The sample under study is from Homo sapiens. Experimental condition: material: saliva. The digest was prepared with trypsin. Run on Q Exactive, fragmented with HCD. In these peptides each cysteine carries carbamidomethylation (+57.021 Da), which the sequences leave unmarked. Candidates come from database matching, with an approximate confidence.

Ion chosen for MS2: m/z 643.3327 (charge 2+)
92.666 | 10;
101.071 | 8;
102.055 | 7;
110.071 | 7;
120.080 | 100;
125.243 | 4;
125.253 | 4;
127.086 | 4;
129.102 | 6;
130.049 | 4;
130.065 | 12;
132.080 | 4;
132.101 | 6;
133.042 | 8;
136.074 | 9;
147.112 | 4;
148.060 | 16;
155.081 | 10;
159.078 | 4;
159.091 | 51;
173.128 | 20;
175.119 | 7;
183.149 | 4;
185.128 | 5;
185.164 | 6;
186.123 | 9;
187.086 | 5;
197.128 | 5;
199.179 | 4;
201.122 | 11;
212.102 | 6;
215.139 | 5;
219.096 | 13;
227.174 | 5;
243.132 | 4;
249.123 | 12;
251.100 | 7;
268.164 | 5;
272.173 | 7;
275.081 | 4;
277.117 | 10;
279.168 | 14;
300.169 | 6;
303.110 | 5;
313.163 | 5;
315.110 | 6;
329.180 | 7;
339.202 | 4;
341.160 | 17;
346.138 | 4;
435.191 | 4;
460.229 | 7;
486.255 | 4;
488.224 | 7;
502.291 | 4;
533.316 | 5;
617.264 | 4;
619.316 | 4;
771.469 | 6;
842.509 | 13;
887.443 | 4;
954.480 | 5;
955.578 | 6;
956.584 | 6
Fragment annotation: 148.060 (y1) | 219.096 (y2) | 486.255 (y5) | 300.169 (b2) | 954.480 (b8) | 130.049 (y1-H2O) | 272.173 (a2) | 102.055 (imm. E) | 133.042 (imm. C(cam)) | 159.091 (imm. W)
Putative peptide: WLLLCNPGLAE (leaning, 80%)